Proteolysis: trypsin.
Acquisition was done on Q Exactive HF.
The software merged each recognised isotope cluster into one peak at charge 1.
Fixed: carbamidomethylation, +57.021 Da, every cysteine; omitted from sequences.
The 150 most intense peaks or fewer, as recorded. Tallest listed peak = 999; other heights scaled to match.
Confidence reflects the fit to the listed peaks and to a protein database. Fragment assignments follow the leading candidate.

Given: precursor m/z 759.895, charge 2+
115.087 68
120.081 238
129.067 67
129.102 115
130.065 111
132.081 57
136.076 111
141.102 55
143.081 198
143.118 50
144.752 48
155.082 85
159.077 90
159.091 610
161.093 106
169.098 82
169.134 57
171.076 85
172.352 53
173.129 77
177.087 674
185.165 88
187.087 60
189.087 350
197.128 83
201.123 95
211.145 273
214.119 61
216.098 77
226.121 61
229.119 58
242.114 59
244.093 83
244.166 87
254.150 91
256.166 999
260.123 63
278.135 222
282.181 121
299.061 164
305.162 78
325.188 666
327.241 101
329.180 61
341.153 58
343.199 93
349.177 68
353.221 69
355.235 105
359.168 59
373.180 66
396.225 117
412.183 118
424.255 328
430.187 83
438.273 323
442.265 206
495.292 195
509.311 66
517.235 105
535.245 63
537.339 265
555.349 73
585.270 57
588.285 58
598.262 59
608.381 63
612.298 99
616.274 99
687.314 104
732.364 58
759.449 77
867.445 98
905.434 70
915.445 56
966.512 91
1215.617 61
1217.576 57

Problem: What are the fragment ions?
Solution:
| m/z | ion |
|---|---|
| 115.087 | a2 |
| 129.067 | int AG |
| 143.081 | b2 |
| 159.077 | y2-H2O |
| 159.091 | imm(W) |
| 161.093 | int TS-CO |
| 171.076 | int TS-H2O |
| 173.129 | int SI-CO |
| 177.087 | y2 |
| 189.087 | int TS |
| 201.123 | int SI |
| 244.093 | int AGD |
| 256.166 | b3 |
| 260.123 | y3-H2O |
| 278.135 | y3 |
| 327.241 | a4 |
| 329.180 | int SIAG |
| 349.177 | y4 |
| 355.235 | b4 |
| 424.255 | b5-H2O |
| 442.265 | b5 |
| 517.235 | y5-H2O |
| 535.245 | y5 |
| 537.339 | b6-H2O |
| 555.349 | b6 |
| 608.381 | b7-H2O |
| 867.445 | b10-H2O |
| 966.512 | b11-H2O |

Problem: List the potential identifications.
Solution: AAIVSIAGDSVWATSA
Reliability: almost certain, 99%

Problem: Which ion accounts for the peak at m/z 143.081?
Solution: That's b2 at m/z 143.081, in other words the first 2 residues (AA), charge 1+.

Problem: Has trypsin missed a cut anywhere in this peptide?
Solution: Count: 0.

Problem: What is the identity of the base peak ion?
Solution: You are looking at b3 at m/z 256.166, which corresponds to the first 3 residues (AAI), charge 1+.

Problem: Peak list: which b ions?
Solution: b2, b3, b4, b5 and b6.